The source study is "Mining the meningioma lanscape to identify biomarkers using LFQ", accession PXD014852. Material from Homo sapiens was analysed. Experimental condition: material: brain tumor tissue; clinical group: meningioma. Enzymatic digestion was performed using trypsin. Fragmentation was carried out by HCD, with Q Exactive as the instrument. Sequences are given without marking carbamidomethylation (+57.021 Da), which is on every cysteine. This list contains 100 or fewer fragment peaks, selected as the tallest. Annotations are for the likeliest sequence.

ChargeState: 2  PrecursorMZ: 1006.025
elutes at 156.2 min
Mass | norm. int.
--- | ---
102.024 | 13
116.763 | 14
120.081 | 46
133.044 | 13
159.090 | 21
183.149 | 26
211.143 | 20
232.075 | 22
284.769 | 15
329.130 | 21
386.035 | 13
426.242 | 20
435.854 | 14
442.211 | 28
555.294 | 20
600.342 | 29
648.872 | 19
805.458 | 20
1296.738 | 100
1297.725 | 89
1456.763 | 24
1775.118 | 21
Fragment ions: 805.458 y7 | 600.342 y11^2 | 1296.738 y12 +P | 648.872 y12^2 | 1456.763 y13 +C | 232.075 b2 +CA | 329.130 b3 +P | 442.211 b4 +I | 555.294 b5 +I | 133.044 a1 | 183.149 int(PI-28) | 211.143 int(PI) | 120.081 immonium F
Best hit: CAPIICPPPSIPTFATLR (0.90)
Chemical formula: C91H147N23O24S2
Share of listed intensity explained: 64%
Bonds covered: 7 of 17
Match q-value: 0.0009
Protein match: Beta-2-glycoprotein 1 (APOH, P02749)
Protein positions: 137-154
Measured neutral mass: 2010.035 Da
Peptide ends: one end was not made by the enzyme
Residues whose order the peaks leave open: C1-A2, P8-I11, P12-R18